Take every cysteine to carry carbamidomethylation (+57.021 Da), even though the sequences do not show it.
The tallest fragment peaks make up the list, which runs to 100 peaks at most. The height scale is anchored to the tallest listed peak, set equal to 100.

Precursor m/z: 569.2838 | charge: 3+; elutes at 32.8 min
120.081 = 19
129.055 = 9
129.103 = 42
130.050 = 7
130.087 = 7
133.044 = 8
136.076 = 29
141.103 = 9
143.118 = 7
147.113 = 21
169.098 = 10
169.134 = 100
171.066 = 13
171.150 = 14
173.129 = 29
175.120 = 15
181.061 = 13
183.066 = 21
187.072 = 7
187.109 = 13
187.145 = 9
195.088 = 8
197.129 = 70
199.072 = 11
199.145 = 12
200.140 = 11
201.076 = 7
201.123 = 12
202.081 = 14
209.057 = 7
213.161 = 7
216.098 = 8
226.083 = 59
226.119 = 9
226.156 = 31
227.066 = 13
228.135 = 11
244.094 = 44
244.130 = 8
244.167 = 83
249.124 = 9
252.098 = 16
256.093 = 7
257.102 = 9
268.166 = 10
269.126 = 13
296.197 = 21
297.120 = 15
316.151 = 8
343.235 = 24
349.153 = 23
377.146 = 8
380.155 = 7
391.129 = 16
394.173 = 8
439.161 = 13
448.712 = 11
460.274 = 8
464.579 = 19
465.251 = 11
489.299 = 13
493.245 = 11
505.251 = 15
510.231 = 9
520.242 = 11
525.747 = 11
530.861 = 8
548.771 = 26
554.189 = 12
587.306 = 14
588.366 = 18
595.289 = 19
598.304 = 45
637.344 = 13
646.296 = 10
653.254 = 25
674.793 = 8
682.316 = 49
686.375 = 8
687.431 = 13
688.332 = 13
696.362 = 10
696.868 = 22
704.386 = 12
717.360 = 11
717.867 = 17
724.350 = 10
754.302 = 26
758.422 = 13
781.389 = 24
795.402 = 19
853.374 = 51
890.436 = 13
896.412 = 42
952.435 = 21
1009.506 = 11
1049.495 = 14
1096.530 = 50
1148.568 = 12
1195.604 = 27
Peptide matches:
1) ENAPVVSIDGHEDVPK 0.99
Mods: none; Molecular formula: C73H116N20O27; Neutral mass: 1704.830 Da; Order not shown by the fragments: E1-N2, P4-V5, G10-H11, E12-D13
Ion assignments:
| m/z | ion |
|---|---|
| 129.103 | y_1-H2O |
| 130.087 | y_1-NH3 |
| 147.113 | y_1 |
| 216.098 | a_2 |
| 226.083 | b_2-H2O |
| 226.156 | y_2-H2O |
| 227.066 | b_2-NH3 |
| 244.094 | b_2 |
| 244.167 | y_2 |
| 268.166 | internal APV |
| 296.197 | internal PVV |
| 297.120 | b_3-H2O |
| 316.151 | internal SID |
| 343.235 | y_3 |
| 394.173 | b_4-H2O |
| 439.161 | internal DGHE |
| 448.712 | y_8^2+ |
| 464.579 | y_13^3+ |
| 493.245 | b_5-H2O |
| 505.251 | y_9^2+ |
| 548.771 | y_10^2+ |
| 587.306 | y_5 |
| 598.304 | y_11^2+ |
| 682.316 | b_13^2+ |
| 696.362 | y_13^2+ |
| 781.389 | y_7 |
| 896.412 | y_8 |
| 1009.506 | y_9 |
| 1096.530 | y_10 |
| 1195.604 | y_11 |

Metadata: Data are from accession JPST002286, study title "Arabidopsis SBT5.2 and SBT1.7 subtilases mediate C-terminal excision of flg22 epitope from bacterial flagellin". The sample: organism: Arabidopsis thaliana; strain: Columbia; material: submerged culture medium; genotype: wild type; medium: B5 liquid medium with 1% sucrose; extract: Lys-C/trypsin digest. Enzymatic digestion was performed using trypsin. Peptides were fragmented with HCD and the spectra were recorded on Q Exactive.